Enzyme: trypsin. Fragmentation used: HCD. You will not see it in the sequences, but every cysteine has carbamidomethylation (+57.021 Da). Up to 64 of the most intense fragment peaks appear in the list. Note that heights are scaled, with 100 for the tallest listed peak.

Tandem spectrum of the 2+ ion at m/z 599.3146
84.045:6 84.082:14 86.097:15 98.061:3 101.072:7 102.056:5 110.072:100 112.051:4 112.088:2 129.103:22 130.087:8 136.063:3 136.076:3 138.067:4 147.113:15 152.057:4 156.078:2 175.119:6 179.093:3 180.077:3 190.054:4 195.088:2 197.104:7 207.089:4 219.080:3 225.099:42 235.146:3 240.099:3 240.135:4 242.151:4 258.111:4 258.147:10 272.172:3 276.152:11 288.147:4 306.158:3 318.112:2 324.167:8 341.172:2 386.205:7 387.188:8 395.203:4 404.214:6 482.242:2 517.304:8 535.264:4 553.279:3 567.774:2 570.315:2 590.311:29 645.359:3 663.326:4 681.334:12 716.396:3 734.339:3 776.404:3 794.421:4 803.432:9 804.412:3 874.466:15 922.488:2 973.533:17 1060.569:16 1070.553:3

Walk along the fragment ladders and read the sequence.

For precursor m/z 599.3146 and charge 2+: neutral mass 1196.615 Da.

Reading from the C-terminal end, the y series starts at water plus a proton (19.018):
y1 147.113: +128.095 = K
y2 276.152: +129.039 = E
y3 404.214: +128.062 = Q
y4 517.304: +113.090 = L/I
y5 645.359: +128.055 = Q
y6 716.396: +71.037 = A
y7 803.432: +87.036 = S
y8 874.466: +71.034 = A
y9 973.533: +99.067 = V
y10 1060.569: +87.036 = S
Difference between MH+ and the last y ion: 137.05 = H

b ladder, starting at 1.007 for a proton, read from the N-terminus:
b2 225.099: +224.092 = a gap consistent with H + S
b3 324.167: +99.068 = V
b4 395.203: +71.036 = A
b5 482.242: +87.039 = S
b6 553.279: +71.037 = A
b7 681.334: +128.055 = Q
b8 794.421: +113.087 = L/I
b9 922.488: +128.067 = Q
Spacing between the final b ion and MH+ minus water: 257.12 = a gap consistent with A + W, or E + K

Peptide matched to the spectrum: HSVASAQLQEK, computed mass 1196.615 Da. The mass differences alone cannot distinguish L from I.

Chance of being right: 0.99
Marked peaks: immonium E-18 = 84.045, immonium K-17 = 84.082, immonium L/I = 86.097, immonium Q = 101.072, immonium E = 102.056, immonium H = 110.072, y1-18 = 129.103, y1-17 = 130.087, y1 = 147.113, a2 = 197.104, b2-18 = 207.089, b2 = 225.099, int QE-18 = 240.099, int QL = 242.151, int QE = 258.111, y2-18 = 258.147, y2 = 276.152, b3-18 = 306.158, b3 = 324.167, b7^2+ = 341.172, y3-18 = 386.205, y3-17 = 387.188, b4 = 395.203, y3 = 404.214, b5 = 482.242, y4 = 517.304, b6-18 = 535.264, b6 = 553.279, precursor-18^2+ = 590.311, y5 = 645.359, b7-18 = 663.326, b7 = 681.334, y6 = 716.396, b8-18 = 776.404, b8 = 794.421, y7 = 803.432, y8 = 874.466, b9 = 922.488, y9 = 973.533, y10 = 1060.569